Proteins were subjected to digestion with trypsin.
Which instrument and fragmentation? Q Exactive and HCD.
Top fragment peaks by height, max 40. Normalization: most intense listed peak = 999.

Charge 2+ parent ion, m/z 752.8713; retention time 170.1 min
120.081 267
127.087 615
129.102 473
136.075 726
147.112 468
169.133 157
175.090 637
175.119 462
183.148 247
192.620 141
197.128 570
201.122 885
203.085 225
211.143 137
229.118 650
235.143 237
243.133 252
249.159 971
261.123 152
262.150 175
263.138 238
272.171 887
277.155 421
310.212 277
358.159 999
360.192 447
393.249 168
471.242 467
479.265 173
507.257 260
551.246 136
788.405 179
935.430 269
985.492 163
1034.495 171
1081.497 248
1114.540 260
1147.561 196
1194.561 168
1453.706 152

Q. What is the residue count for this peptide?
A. Number of residues: 13.

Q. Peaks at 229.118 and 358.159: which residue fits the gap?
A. For a gap of 129.041, the match is glutamate (E), with residue mass 129.043.

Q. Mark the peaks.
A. 175.119 y1 +R, 262.150 y2 +S, 788.405 y7, 935.430 y8 +M[+15.9949], 1034.495 y9 +V, 229.118 b2 +DI, 358.159 b3 +E, 471.242 b4 +L, 201.122 a2, 360.192 internal LVM[+15.9949]

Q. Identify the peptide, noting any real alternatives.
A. DIELVM[+15.9949]NQANVSR (99%)

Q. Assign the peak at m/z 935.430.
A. At m/z 935.430: y8, corresponding to the last 8 residues (MNQANVSR), charge 1+.

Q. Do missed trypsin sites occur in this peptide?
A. No missed cleavages.